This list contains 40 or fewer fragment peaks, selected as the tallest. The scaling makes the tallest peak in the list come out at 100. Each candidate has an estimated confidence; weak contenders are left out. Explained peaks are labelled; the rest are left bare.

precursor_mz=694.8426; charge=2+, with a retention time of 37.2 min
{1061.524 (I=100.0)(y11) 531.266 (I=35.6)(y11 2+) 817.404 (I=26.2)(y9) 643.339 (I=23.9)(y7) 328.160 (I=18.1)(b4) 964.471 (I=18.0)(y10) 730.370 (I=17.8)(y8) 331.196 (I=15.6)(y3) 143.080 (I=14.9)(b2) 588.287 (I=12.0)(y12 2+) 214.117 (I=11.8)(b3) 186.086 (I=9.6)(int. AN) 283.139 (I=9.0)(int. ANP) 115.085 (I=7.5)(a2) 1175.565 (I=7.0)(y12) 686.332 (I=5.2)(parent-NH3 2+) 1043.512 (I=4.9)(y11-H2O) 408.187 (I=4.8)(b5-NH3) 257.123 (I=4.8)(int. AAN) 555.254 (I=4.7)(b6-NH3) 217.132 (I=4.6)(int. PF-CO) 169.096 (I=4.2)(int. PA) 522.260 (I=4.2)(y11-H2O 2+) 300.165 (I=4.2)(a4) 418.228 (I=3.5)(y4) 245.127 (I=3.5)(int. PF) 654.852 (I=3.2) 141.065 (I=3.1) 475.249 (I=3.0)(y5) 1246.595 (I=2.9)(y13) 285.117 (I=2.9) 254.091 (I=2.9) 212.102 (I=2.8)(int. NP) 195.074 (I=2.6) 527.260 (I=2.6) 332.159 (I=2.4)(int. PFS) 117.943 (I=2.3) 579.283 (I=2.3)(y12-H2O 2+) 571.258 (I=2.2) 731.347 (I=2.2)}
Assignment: AAANPFSSPAGSPSK
Match confidence: 99%
Close rivals: none found
Mods: none
Chemical formula: C60H93N17O21
Calculated mass: 1387.6732 Da
Precursor mass error: -1.8 ppm
Explained intensity: 94%
Observed mass: 1387.671 Da
Order not fixed by the main ion series: P9-A10, P13-K15

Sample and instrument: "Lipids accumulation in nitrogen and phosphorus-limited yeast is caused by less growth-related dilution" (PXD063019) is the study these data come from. Organisms in this study: Yarrowia lipolytica and Rhodotorula toruloides. Conditions of this sample: strain: IFO0880; material: cells; method: label-free data-dependent acquisition, Orbitrap Fusion Lumos. The enzyme used for digestion was trypsin. Ion dissociation was performed by HCD.